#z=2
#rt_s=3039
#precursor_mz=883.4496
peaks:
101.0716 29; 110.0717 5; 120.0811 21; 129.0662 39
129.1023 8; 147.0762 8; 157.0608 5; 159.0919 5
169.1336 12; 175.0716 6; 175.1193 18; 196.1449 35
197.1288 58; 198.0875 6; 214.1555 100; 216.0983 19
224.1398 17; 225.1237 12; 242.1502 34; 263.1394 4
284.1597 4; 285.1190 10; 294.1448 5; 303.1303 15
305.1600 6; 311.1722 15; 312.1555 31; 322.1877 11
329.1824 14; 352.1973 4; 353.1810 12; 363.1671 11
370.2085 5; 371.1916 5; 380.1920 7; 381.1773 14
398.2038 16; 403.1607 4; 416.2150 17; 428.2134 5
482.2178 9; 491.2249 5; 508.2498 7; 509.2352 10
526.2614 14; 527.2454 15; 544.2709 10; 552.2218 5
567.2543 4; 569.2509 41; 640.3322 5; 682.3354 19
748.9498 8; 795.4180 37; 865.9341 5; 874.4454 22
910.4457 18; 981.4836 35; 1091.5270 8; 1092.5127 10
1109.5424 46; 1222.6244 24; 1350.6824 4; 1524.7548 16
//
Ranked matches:
#1 QISSQIQADLISC(+57.02)FR (prob. 99%)
Mods: carbamidomethylation on C13 | Calculated monoisotopic mass: 1764.8829 Da | Share of listed intensity explained: 74%
What each peak is:
m/z 175.1193: y1
m/z 322.1877: y2
m/z 482.2178: y3
m/z 569.2509: y4
m/z 682.3354: y5
m/z 795.4180: y6
m/z 910.4457: y7
m/z 981.4836: y8
m/z 1109.5424: y9
m/z 1222.6244: y10
m/z 1350.6824: y11
m/z 1524.7548: y13
m/z 242.1502: b2
m/z 329.1824: b3
m/z 416.2150: b4
m/z 544.2709: b5
m/z 305.1600: y2-NH3
m/z 552.2218: y4-NH3
m/z 1091.5270: y9-H2O
m/z 1092.5127: y9-NH3
m/z 224.1398: b2-H2O
m/z 225.1237: b2-NH3
m/z 311.1722: b3-H2O
m/z 312.1555: b3-NH3
m/z 398.2038: b4-H2O
m/z 526.2614: b5-H2O
m/z 527.2454: b5-NH3
m/z 640.3322: b6-NH3
m/z 101.0716: a1
m/z 214.1555: a2
m/z 874.4454: parent-H2O^2
m/z 147.0762: int. SS-CO
m/z 157.0608: int. SS-H2O
m/z 175.0716: int. SS
m/z 198.0875: int. SQ-H2O
m/z 216.0983: int. SQ
m/z 285.1190: int. SSQ-H2O
m/z 303.1303: int. SSQ
m/z 370.2085: int. QIQ
m/z 428.2134: int. IQAD
m/z 120.0811: imm F

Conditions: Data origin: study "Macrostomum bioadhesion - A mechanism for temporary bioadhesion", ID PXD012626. Organism: Macrostomum lignano. The sample: strain: DV1. Protease: trypsin. Recorded with HCD fragmentation (instrument: Q Exactive).